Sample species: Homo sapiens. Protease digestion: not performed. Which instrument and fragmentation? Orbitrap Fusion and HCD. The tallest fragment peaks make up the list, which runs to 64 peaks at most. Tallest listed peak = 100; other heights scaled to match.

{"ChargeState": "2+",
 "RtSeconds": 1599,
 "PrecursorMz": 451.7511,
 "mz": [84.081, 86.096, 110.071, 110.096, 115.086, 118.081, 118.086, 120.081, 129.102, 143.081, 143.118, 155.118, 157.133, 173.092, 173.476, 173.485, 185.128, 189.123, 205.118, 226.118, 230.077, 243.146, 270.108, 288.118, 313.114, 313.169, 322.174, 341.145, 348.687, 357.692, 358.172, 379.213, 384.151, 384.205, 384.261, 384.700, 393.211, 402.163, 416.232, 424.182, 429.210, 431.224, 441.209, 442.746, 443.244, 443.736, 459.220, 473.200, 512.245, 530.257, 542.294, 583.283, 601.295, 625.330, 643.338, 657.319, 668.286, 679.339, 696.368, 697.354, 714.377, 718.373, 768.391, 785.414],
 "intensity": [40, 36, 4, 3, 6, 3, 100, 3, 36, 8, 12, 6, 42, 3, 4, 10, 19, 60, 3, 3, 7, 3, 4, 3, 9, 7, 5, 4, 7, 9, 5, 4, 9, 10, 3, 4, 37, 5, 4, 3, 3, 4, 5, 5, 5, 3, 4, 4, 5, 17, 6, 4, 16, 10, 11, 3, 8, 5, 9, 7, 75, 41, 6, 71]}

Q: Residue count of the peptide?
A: Number of residues: 9.

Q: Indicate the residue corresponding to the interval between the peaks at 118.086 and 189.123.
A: Here the gap is 71.037, a match for alanine (A) with its residue mass of 71.037.

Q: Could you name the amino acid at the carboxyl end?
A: That is valine (V).

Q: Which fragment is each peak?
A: 118.086: y1 | 189.123: y2 | 718.373: y7 | 416.232: y8++ | 185.128: b2 | 542.294: b5 | 643.338: b6 | 322.174: b6++ | 714.377: b7 | 357.692: b7++ | 785.414: b8 | 393.211: b8++ | 625.330: b6-H2O | 313.169: b6-H2O++ | 696.368: b7-H2O | 697.354: b7-NH3 | 348.687: b7-H2O++ | 768.391: b8-NH3 | 384.205: b8-H2O++ | 384.700: b8-NH3++ | 157.133: a2 | 442.746: precursor-H2O++ | 115.086: internal AA-CO | 143.081: internal AA | 173.092: internal TA | 230.077: internal ND | 243.146: internal KN | 270.108: internal DTA-H2O | 288.118: internal DTA | 358.172: internal KND | 402.163: internal NDTA | 459.220: internal KNDT | 84.081: immonium K-NH3 | 86.096: immonium L/I | 443.244: precursor-H2O++ M+1

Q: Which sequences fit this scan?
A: ALKNDTAAV (very strong, 99%)

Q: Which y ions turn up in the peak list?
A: y1, y2, y7 and y8.